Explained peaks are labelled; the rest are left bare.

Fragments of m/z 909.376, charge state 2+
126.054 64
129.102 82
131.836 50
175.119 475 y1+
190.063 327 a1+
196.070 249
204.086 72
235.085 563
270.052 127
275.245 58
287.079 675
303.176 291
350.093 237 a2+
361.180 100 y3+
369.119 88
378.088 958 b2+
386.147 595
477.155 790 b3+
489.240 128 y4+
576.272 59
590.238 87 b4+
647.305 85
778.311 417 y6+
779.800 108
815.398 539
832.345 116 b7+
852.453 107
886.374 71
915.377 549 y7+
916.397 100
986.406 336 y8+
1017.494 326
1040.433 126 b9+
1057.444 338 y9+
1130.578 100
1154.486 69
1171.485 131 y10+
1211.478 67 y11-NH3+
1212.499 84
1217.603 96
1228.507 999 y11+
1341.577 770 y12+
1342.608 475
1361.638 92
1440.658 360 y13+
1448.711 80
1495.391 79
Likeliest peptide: (+57.02)-C(+57.02)C(+57.02)VLGNAAHC(+57.02)EQADR - fairly high
Elemental formula: C69H112N26O26S3
Matched intensity: 58%
Bonds covered: 11 of 14
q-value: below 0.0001
Protein: Ribosomal protein (PTTT1_LOCUS25626, A0A8J9X2Z5)
Position in protein: 76-90
Organism: Phaeodactylum tricornutum
Neutral mass: 1816.737 Da
Order not fixed by the main ion series: C1-C2, C10-E11, A13-D14

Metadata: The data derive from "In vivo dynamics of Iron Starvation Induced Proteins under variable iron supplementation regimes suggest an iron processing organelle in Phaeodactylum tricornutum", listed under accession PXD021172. In terms of species, the sample is from Phaeodactylum tricornutum. The protease here was trypsin. Data were collected on Q Exactive Plus.